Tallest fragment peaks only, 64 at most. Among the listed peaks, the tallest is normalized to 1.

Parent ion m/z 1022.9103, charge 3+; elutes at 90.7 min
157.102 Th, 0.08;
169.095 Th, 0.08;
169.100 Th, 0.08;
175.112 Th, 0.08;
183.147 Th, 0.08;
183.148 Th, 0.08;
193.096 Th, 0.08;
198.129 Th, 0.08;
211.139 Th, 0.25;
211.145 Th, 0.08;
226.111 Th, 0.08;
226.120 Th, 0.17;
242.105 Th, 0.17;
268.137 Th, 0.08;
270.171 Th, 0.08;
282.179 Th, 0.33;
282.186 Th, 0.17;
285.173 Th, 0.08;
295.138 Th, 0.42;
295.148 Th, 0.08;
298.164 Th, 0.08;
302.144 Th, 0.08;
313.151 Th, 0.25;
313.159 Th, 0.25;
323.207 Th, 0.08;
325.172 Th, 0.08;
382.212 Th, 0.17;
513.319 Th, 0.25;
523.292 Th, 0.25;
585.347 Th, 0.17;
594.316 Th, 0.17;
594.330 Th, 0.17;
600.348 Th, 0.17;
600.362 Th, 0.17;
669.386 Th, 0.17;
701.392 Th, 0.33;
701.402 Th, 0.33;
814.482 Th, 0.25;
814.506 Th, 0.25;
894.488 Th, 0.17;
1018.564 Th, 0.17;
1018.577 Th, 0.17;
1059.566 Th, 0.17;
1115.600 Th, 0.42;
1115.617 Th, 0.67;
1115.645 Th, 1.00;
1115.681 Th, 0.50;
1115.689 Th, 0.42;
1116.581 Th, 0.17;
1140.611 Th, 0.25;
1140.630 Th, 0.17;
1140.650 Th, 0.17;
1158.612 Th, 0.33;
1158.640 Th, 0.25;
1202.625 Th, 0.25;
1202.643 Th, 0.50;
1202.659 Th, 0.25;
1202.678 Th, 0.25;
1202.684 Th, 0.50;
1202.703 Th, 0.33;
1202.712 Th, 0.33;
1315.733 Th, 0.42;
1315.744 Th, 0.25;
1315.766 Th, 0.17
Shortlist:
1. LVAGTGTSGPAFVPAGSPIAISPGFLTSPAVAR: 90%
Chemical formula: C140H224N36O41
Monoisotopic mass: 3065.6550 Da
Matched intensity: 30%
Bond coverage: 10 of 32
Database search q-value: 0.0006
What each peak is:
y11 1115.62
y13 1315.73
PIA internal 282.18
y7 701.39
b13 1158.61
SGPA internal 313.15
y5 513.32
PAGSPI internal 523.29
y8 814.48
b13-H2O 1140.61
y12 1202.66
GPA internal 226.12
y6 600.35
y10 1018.56
b12 1059.57
b4-H2O 323.21

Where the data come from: This sample is of Chlamydomonas reinhardtii origin. The peptides result from digestion with trypsin. Measured on TripleTOF 5600.